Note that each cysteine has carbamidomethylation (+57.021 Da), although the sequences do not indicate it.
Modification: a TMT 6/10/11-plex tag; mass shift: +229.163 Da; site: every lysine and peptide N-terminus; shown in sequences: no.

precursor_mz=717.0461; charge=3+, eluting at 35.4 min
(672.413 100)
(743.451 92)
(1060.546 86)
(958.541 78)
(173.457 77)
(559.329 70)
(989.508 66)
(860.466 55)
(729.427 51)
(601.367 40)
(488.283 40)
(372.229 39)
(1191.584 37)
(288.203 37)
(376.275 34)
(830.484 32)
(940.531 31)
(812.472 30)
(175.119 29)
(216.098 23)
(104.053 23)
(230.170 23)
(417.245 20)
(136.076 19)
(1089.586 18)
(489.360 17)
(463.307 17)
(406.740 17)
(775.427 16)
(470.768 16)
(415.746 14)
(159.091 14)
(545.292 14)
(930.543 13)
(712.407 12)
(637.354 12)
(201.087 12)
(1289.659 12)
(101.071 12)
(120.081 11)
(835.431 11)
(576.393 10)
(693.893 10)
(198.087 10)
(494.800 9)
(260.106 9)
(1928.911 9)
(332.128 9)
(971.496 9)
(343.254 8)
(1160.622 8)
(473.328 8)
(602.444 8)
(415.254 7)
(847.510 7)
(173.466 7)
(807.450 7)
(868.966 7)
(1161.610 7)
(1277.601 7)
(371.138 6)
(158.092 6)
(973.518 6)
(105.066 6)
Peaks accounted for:
101.071: imm. Q
104.053: imm. M
158.092: y1-NH3
175.119: y1
198.087: SQ-H2O internal
201.087: AE internal
216.098: SQ internal
230.170: whole tag
260.106: QM internal
288.203: y2
332.128: MAE internal
343.254: b1
417.245: y3
488.283: y4
559.329: b3
601.367: y5
672.413: b4
729.427: y6
743.451: b5
812.472: b6-H2O
830.484: b6
860.466: y7
930.543: a7
940.531: b7-H2O
958.541: b7
971.496: y8-H2O
989.508: y8
1060.546: y9
1089.586: b8
1160.622: b9
1191.584: y10
1289.659: b10
Peptide: LTDLASQMAEMQLAELR (prob. 99%)
Mods: only the fixed ones
Molecular formula: C88[13C]4H158N23[15N]O30S2
Intensity explained: 70%
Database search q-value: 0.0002
Measured neutral mass: 2148.116 Da

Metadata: Sample source (organism): Homo sapiens. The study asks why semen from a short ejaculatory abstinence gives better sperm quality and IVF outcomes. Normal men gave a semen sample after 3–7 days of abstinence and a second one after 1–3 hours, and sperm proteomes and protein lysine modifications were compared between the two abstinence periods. Experimental condition: material: sperm from semen; clinical group: normal. For digestion, trypsin was used. Instrument = Orbitrap Fusion; fragmentation = HCD.